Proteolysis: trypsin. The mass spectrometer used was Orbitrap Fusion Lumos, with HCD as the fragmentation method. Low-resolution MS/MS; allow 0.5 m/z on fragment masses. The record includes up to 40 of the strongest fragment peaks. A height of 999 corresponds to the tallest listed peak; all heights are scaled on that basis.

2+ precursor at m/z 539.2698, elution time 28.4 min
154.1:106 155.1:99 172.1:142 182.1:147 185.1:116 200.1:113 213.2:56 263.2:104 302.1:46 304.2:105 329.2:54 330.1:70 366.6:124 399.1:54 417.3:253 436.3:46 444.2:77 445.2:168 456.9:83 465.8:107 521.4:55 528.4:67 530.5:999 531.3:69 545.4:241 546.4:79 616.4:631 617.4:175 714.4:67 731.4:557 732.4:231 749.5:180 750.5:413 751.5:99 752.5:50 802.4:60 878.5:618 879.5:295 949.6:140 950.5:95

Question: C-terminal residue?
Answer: E (glutamate).

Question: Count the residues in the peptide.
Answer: 9 amino acid residues.

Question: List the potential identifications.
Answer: QAFDAQLRE (confidence 0.99)

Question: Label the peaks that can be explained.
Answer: precursor-H2O 2+ at 530.5, y5 at 616.4, y7 at 878.5, y6 at 731.4, y7 iso1 at 879.5, y3 at 417.3, y4 at 545.4, y6 iso1 at 732.4, y5 iso1 at 617.4, b4-NH3 at 445.2, b2-H2O at 182.1, a2 at 172.1, y8 at 949.6, b2 at 200.1, b8 2+ at 465.8, y2 at 304.2, y8 iso1 at 950.5, y4 iso1 at 546.4, b4-H2O at 444.2, b3-NH3 at 330.1, y4-NH3 at 528.4, y6-NH3 at 714.4, b3-H2O at 329.2